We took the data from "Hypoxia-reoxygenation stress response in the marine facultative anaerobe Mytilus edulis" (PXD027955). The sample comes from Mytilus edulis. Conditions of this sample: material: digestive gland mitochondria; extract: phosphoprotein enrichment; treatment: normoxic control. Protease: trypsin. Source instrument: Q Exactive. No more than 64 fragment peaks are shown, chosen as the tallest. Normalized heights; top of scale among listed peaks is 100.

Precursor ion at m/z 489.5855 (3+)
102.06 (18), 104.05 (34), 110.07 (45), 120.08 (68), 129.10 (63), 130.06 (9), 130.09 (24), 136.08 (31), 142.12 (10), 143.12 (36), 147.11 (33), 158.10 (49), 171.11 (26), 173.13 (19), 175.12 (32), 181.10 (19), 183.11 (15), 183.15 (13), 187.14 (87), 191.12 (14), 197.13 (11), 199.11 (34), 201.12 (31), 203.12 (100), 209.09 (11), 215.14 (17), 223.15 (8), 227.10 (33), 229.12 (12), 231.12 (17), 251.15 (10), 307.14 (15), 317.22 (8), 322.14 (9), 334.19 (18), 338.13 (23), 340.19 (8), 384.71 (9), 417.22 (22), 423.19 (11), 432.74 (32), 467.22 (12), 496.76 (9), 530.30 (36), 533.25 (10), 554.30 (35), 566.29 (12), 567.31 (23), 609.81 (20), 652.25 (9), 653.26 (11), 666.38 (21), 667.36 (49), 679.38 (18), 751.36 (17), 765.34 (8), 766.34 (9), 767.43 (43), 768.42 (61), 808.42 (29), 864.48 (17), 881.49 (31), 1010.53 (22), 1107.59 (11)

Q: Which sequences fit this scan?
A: MVEPELTHLNQR
Match probability: 99%

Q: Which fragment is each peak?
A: 175.12 y1 | 417.22 y3 | 530.30 y4 | 667.36 y5 | 334.19 y5++ | 768.42 y6 | 384.71 y6++ | 881.49 y7 | 1010.53 y8 | 1107.59 y9 | 554.30 y9++ | 231.12 b2 | 864.48 y7-NH3 | 496.76 y8-H2O++ | 609.81 y10-H2O++ | 203.12 a2 | 340.19 int(PEL) | 102.06 Imm-E | 104.05 Imm-M | 110.07 Imm-H